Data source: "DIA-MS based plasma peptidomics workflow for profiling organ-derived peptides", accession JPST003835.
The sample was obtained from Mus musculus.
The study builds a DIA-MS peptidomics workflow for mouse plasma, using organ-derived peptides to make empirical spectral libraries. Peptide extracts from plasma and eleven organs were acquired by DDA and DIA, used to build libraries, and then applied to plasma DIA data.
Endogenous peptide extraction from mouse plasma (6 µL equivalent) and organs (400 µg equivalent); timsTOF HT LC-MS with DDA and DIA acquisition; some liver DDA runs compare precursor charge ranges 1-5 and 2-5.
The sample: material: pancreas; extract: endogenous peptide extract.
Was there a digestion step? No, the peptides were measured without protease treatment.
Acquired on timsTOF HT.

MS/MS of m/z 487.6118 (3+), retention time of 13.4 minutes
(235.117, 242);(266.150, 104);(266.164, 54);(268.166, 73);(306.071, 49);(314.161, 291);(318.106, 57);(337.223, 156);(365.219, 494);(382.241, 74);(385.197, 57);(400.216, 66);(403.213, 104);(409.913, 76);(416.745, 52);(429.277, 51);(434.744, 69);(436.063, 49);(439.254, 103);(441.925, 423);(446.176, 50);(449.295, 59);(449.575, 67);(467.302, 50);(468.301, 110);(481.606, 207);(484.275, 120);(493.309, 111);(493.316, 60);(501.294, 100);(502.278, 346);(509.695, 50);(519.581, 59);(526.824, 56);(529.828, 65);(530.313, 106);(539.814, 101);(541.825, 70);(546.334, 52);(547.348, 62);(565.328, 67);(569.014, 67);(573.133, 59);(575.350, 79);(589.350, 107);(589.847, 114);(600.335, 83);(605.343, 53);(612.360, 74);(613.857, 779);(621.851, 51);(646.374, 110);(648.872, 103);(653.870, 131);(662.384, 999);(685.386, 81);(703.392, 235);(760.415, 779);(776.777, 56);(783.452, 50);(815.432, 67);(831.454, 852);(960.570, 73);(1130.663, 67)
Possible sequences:
  HPPAVKAGGMRIVQ - confident
Elemental formula: C64H109N21O16S | Error: +3.7 ppm | Cleavages seen: 9 of 13 | Source protein: Death-associated protein 1 (Dap, Q91XC8) | Location: 15-28
Peak labels:
b2+: 235.117
PPA internal: 266.150
PAV internal: 268.166
b3-H2O+: 314.161
PPAV internal: 365.219
b4-H2O+: 385.197
b4+: 403.213
y13+++: 441.925
PAVKA internal: 467.302
p-H2O+++: 481.606
b5-H2O+: 484.275
PPAVK internal: 493.316
b5+: 502.278
y11++: 565.328
y12-NH3++: 605.343
b6-H2O+: 612.360
y12++: 613.857
y5+: 646.374
b13-H2O++: 648.872
y13-NH3++: 653.870
y13++: 662.384
y6+: 703.392
y7+: 760.415
y8+: 831.454